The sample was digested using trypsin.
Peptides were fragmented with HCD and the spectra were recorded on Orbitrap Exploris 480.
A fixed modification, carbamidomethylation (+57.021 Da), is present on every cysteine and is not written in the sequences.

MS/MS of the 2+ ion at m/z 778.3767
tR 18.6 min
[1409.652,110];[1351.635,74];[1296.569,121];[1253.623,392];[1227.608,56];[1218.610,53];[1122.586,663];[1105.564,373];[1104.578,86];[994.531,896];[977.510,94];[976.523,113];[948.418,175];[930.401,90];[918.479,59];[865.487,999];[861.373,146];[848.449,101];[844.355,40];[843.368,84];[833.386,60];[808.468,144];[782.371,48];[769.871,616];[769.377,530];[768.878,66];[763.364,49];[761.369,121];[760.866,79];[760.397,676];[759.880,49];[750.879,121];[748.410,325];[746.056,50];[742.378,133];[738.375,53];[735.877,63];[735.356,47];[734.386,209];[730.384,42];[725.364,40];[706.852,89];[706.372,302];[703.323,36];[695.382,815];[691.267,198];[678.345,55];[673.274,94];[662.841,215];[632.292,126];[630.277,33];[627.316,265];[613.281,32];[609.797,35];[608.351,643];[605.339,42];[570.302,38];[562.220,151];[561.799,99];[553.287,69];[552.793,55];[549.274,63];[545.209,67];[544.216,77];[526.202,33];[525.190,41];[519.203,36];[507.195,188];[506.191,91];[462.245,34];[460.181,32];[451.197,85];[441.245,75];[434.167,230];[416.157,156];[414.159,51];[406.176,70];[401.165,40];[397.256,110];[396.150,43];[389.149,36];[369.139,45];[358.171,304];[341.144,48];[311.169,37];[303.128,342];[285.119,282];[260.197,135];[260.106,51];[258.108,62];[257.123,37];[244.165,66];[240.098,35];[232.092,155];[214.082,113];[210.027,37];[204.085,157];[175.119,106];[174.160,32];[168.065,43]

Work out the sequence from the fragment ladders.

For precursor m/z 778.3767 and charge 2+: neutral mass 1554.739 Da.

y series, read from the C-terminus, starting from water plus a proton (19.018):
y2 260.197: +241.179 = a gap that fits K + L/I (order open)
y3 397.256: +137.059 = H
y5 608.351: +211.095 = a gap that fits N + P (order open)
y6 695.382: +87.031 = S
y7 808.468: +113.086 = L/I
y8 865.487: +57.019 = G
y9 994.531: +129.044 = E
y10 1122.586: +128.055 = Q
y11 1253.623: +131.037 = M
From the end of the y ladder to the whole peptide (MH+): 302.12 = residues left unassigned

Stepping through the b ions from the N-terminus, beginning from a proton (1.007):
b? 232.092: +231.085 = a gap that fits A + C(+57.02) (order open)
b? 303.128: +71.036 = A
b? 434.167: +131.039 = M
b? 562.220: +128.053 = Q
b? 691.267: +129.047 = E
b? 861.373: +170.106 = a gap that fits A + V, or G + L/I (order open)
b? 948.418: +87.045 = S
b? 1296.569: +348.151 = residues left unassigned
b? 1409.652: +113.083 = L/I
Last b ion to whole peptide (MH+, less water): 128.08 = K

Result: [231.085]AMQEGLS[211.095]HLK, incomplete where a mass is shown. L stands for leucine or isoleucine, which have the same mass.

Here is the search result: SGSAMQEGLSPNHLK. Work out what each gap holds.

The gap of 231.085 is SGS, calculated 231.086.
The gap of 211.095 is PN, calculated 211.096.
Its calculated mass is 1554.746 Da, and the precursor gives 1554.739.

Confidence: 99%
Peak labels:
mz,ion
214.082,b3-H2O+
232.092,b3+
240.098,internal QE-H2O
258.108,internal QE
260.106,internal MQ
260.197,y2+
285.119,b4-H2O+
303.128,b4+
389.149,internal MQE
397.256,y3+
406.176,a5+
416.157,b5-H2O+
434.167,b5+
462.245,internal PNHL
544.216,b6-H2O+
545.209,b6-NH3+
552.793,y10-H2O++
553.287,y10-NH3++
561.799,y10++
562.220,b6+
608.351,y5+
627.316,y11++
662.841,y12++
678.345,y6-NH3+
691.267,b7+
695.382,y6+
769.377,precursor-H2O++
769.871,precursor-NH3++
808.468,y7+
833.386,a9+
843.368,b9-H2O+
844.355,b9-NH3+
848.449,y8-NH3+
861.373,b9+
865.487,y8+
930.401,b10-H2O+
948.418,b10+
976.523,y9-H2O+
977.510,y9-NH3+
994.531,y9+
1104.578,y10-H2O+
1105.564,y10-NH3+
1122.586,y10+
1253.623,y11+
1296.569,b13+
1409.652,b14+